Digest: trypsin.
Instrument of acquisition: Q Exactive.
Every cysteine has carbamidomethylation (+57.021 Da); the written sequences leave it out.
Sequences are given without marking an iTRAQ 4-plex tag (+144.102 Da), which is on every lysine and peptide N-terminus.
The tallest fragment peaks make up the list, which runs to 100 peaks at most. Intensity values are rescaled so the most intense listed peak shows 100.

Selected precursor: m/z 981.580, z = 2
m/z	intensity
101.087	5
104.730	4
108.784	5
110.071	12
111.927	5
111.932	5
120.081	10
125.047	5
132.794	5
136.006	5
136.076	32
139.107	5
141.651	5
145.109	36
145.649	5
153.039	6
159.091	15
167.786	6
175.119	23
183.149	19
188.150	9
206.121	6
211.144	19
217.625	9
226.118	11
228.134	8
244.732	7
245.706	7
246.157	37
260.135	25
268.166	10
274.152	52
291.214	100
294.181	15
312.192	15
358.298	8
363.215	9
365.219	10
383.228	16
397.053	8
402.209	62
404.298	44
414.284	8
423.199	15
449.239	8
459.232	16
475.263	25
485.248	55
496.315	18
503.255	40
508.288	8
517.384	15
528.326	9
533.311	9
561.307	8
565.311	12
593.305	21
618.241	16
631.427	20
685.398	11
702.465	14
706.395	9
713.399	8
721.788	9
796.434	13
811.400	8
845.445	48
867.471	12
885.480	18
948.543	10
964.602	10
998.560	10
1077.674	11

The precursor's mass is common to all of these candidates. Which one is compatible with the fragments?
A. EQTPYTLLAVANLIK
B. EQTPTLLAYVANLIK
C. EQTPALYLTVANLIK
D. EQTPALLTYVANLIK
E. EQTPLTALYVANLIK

E: EQTPLTALYVANLIK.

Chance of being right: 0.99
Peak annotations:
mz,ion
136.076,imm(Y)
145.109,whole tag
183.149,internal PL-CO
211.144,internal PL
228.134,internal NL
246.157,a1
274.152,b1
291.214,y1
294.181,internal TPL-H2O
312.192,internal TPL
383.228,internal PLTA
402.209,b2
404.298,y2
449.239,internal TALY
475.263,a3
485.248,b3-H2O
496.315,internal PLTAL
503.255,b3
517.384,y3
631.427,y4
685.398,a5
702.465,y5
713.399,b5
796.434,b6-H2O
867.471,b7-H2O
885.480,b7
964.602,y7
998.560,b8
1077.674,y8